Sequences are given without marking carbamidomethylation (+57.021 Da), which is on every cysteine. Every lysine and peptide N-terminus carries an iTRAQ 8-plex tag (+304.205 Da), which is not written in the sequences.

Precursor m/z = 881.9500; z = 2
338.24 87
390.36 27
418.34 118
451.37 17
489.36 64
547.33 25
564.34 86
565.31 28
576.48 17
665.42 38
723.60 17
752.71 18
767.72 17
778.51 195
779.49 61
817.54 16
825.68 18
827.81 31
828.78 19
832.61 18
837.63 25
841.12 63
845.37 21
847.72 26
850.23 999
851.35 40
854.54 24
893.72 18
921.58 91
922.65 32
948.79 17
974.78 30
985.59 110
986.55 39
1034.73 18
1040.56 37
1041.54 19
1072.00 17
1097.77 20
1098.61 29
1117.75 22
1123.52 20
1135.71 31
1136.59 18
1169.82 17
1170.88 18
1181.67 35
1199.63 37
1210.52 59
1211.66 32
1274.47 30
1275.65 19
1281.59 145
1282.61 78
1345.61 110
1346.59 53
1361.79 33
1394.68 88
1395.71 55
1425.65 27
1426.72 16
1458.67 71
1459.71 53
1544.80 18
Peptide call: IASM[+15.9949]FDLTPEYR - 99%
Elemental formula: C72[13C]7H123N18[15N]O24S; Precursor error: -3.4 ppm; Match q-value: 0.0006
Peak identities: 778.51 y6, 418.34 b1, 985.59 b6, 1345.61 y11, 338.24 y2, 564.34 y4, 489.36 b2, 779.49 y6 M+1, 1346.59 y11 M+1, 986.55 b6 M+1, 665.42 y5, 1040.56 y8, 1199.63 b8, 1181.67 b8-H2O, 1098.61 b7, 565.31 y4 M+1, 1425.65 b10, 390.36 a1, 547.33 y4-NH3, 1041.54 y8 M+1, 1426.72 b10 M+1

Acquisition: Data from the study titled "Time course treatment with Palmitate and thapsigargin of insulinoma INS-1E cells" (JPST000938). The material is from Rattus rattus. Recorded for this sample: material: INS-1E insulinoma cells; strain: INS-1E. Digestion protease: trypsin. Fragmentation was carried out by CID, with LTQ Orbitrap Velos as the instrument. MS2 resolution: low (0.5 m/z tolerance).